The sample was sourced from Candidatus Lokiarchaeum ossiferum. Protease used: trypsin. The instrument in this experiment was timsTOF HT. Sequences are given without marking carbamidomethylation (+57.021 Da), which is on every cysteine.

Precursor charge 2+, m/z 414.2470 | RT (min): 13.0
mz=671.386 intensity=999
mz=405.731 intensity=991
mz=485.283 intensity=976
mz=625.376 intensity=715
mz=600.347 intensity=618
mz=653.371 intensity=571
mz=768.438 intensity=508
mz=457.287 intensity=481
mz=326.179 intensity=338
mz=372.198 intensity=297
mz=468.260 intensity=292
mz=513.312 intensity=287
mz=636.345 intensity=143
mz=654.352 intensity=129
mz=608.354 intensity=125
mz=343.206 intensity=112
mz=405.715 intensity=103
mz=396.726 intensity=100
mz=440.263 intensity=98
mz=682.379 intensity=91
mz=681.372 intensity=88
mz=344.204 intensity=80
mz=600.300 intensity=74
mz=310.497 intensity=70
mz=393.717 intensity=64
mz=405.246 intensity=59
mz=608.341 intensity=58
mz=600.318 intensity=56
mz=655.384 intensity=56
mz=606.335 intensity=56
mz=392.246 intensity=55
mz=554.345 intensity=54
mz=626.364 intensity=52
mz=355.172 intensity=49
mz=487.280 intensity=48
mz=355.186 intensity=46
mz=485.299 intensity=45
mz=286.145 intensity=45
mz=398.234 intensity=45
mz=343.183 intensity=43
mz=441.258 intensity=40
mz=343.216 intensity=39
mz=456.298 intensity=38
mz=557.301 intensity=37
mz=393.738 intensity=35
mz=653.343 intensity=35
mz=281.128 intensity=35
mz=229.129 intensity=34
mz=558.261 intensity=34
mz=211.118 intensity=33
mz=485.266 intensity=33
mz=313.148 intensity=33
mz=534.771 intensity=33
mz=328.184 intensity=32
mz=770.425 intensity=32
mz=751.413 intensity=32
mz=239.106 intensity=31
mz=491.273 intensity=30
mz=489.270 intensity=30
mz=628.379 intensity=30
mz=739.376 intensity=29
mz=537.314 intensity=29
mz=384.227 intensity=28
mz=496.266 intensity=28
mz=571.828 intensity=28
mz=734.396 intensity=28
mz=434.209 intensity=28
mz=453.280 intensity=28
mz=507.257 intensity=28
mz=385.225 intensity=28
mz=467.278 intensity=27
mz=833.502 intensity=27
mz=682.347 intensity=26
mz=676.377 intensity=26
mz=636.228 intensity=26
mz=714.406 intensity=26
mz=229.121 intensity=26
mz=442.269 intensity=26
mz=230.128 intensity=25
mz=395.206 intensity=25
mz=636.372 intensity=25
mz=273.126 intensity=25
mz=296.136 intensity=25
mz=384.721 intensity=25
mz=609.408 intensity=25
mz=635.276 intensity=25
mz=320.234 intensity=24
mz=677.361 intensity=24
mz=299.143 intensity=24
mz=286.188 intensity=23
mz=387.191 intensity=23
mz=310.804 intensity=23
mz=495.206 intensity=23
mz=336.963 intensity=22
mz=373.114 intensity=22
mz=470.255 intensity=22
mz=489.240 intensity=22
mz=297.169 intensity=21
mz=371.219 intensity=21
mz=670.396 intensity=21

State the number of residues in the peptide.
Residues: 8.

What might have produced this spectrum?
RASGIPAR
Posterior probability: 0.99

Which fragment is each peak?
{"b(2)-NH3+": 211.118, "y(2)-NH3+": 229.129, "b(3)-H2O+": 297.169, "y(3)-NH3+": 326.179, "y(3)+": 343.206, "a(4)+": 344.204, "b(4)-NH3+": 355.172, "b(4)+": 372.198, "precursor-H2O++": 405.246, "precursor-NH3++": 405.731, "y(4)+": 456.298, "a(5)+": 457.287, "b(5)-H2O+": 467.278, "b(5)-NH3+": 468.260, "b(5)+": 485.283, "y(5)+": 513.312, "y(6)+": 600.347, "a(7)+": 625.376, "b(7)-NH3+": 636.345, "b(7)+": 653.371, "y(7)-NH3+": 654.352, "y(7)+": 671.386}

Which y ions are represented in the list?
y3, y4, y5, y6 and y7.

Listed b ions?
b4, b5 and b7.

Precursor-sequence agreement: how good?
The calculated m/z equals 414.2459; accordingly, the error equals +2.6 ppm.

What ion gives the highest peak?
The ion y(7)+ accounts for m/z 671.386: the last 7 residues (ASGIPAR), charge 1+.